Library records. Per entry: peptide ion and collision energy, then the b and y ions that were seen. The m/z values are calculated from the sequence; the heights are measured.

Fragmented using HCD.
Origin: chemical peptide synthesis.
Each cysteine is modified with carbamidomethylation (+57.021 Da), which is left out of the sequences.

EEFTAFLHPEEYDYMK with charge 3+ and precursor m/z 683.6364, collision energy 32
147.113 60 y1
259.092 51 b2
278.153 29 y2
441.217 34 y3
489.200 7 y7^2+
578.246 4 b5
606.255 42 y9^2+
662.798 2 y10^2+
719.307 6 y5
736.332 19 y11^2+
771.850 16 y12^2+
822.374 49 y13^2+
886.378 11 b14^2+
895.908 21 y14^2+
960.430 11 y15^2+
975.457 4 b8
977.392 6 y7
1072.510 3 b9
1074.445 100 y8
1211.504 4 y9
1471.656 2 y11

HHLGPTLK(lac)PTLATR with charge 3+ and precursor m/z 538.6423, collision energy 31
175.119 17 y1
275.125 15 b2
276.167 3 y2
322.169 3 b6^2+
329.698 6 y6^2+
347.204 5 y3
388.209 8 b3
429.756 1 y7^2+
445.231 3 b4
460.288 7 y4
478.769 10 b8^2+
561.336 11 y5
577.819 1 b10^2+
585.348 1 y10^2+
634.362 1 b11^2+
643.331 6 b6
658.388 100 y6
756.415 15 b7
858.504 15 y7
956.531 5 b8

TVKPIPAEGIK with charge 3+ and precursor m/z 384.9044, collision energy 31
147.113 14 y1
201.123 11 b2
260.197 1 y2
270.181 1 b5^2+
307.679 15 y6^2+
317.218 4 y3
364.221 100 y7^2+
426.271 2 b4
446.261 3 y4
447.258 2 b9^2+
476.795 3 y9^2+
517.298 11 y5
539.355 6 b5
614.351 13 y6
727.435 1 y7
824.488 1 y8

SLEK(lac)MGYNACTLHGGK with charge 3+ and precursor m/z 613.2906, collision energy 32
131.081 12 y3^2+
147.113 40 y1
201.123 85 b2
204.134 17 y2
261.156 45 y3
330.166 100 b3
331.165 24 b5^2+
398.215 47 y4
511.299 25 y5
530.282 13 b4
560.764 1 y10^2+
589.275 9 y11^2+
612.346 29 y6
613.763 4 b10^2+
661.323 12 b5
720.828 9 b12^2+
772.377 5 y7
875.916 1 y15^2+
1177.542 6 y11

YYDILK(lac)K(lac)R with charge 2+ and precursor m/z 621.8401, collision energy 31
175.119 14 y1
327.134 18 b2
344.721 2 y4^2+
375.235 13 y2
442.161 43 b3
458.777 1 y6^2+
534.784 1 b7^2+
540.308 1 y7^2+
555.245 3 b4
575.351 36 y3
668.329 1 b5
688.435 63 y4
801.519 31 y5
916.546 100 y6
1079.609 18 y7

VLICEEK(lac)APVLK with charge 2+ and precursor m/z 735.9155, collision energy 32
147.113 27 y1
213.160 100 b2
260.197 10 y2
326.244 11 b3
359.265 1 y3
456.318 53 y4
472.742 5 b7^2+
527.355 10 y5
727.471 10 y6
856.514 18 y7
985.556 23 y8

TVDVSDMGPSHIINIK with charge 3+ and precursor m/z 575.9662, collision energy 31
147.113 65 y1
201.123 100 b2
244.166 11 y4^2+
260.197 14 y2
316.150 24 b3
374.240 20 y3
412.753 1 y7^2+
461.279 17 y8^2+
487.324 11 y4
489.790 18 y9^2+
502.251 4 b5
555.310 31 y10^2+
600.408 7 y5
612.824 4 y11^2+
617.278 1 b6
656.340 26 y12^2+
676.829 3 b13^2+
705.874 8 y13^2+
737.467 2 y6
748.318 1 b7
763.388 44 y14^2+
921.552 15 y8
978.573 24 y9
989.424 1 b10
1109.614 8 y10
1224.641 5 y11
1311.673 12 y12
1410.741 1 y13

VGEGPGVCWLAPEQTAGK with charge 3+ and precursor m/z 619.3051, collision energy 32
138.089 2 y3^2+
147.113 22 y1
157.097 15 b2
204.134 7 y2
275.171 7 y3
286.140 6 b3
343.161 3 b4
365.690 61 y7^2+
376.219 9 y4
401.209 8 y8^2+
497.235 8 b6
504.278 14 y5
550.790 1 y10^2+
596.304 16 b7
630.806 1 y11^2+
633.320 14 y6
730.373 100 y7
756.334 20 b8
801.410 52 y8
850.409 5 y16^2+
914.494 11 y9
942.414 28 b9
1055.498 5 b10
1100.573 2 y10
1126.535 1 b11
1260.604 1 y11